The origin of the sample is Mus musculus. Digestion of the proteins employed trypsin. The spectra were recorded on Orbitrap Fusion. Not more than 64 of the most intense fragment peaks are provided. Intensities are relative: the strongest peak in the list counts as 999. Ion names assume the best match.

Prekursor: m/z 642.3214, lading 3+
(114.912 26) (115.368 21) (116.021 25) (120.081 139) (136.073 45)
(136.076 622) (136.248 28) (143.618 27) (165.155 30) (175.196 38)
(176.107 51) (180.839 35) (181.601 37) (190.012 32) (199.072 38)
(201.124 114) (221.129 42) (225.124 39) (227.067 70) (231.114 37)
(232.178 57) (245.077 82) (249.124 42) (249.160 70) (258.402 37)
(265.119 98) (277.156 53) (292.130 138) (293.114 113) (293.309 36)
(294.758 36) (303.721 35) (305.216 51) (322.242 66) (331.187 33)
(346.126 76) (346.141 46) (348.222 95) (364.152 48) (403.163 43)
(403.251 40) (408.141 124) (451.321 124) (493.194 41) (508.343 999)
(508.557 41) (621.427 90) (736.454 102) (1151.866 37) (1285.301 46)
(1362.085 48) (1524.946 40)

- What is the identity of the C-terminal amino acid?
  Lysine (K).

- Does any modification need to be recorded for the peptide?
  Yes, it is modified: a TMTpro tag on K13.

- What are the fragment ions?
  120.081: immonium F
136.076: immonium Y
221.129: a2
227.067: DE-H2O internal
231.114: b2-H2O
245.077: DE internal
249.124: b2
249.160: LY-CO internal
265.119: EY-CO internal
277.156: LY internal
292.130: YQ internal
293.114: EY internal
305.216: whole tag
346.126: TDE internal
346.141: b3-H2O
364.152: b3
408.141: DEY internal
451.321: y1
493.194: b4
508.343: y2
621.427: y3
736.454: y4

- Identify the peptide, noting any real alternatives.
  FTDEYQLYEDIGK(tmtpro) - high

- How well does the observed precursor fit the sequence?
  Expected m/z 642.3215; deviation -0.2 ppm.

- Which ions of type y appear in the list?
  y1, y2, y3 and y4.